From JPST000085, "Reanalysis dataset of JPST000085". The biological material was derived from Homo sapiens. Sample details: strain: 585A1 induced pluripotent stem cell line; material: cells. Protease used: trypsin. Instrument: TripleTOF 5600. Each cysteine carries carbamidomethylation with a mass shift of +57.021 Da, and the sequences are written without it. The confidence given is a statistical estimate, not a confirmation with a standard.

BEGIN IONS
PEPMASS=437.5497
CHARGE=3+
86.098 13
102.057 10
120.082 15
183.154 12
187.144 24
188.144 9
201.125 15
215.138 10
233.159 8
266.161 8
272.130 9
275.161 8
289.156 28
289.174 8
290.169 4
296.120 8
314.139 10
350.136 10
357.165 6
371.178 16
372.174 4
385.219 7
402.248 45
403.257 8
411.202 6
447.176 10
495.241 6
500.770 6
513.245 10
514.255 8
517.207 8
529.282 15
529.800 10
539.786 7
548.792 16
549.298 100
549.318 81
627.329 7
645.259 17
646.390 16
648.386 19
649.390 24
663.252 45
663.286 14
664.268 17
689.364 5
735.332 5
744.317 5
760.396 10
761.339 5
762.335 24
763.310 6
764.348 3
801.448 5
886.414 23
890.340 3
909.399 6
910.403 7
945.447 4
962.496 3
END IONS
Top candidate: YGEPSEVFINR
ID confidence: 99%
Mods: none; Explained intensity: 30%; Protein's organism: Homo sapiens
Marked peaks: 86.098: immonium L/I | 120.082: immonium F | 275.161: y4++ | 350.136: b3 | 385.219: y3-NH3 | 402.248: y3 | 549.318: y4 | 645.259: b6-H2O | 648.386: y5 | 744.317: b7-H2O | 760.396: y6-NH3 | 762.335: b7 | 909.399: b8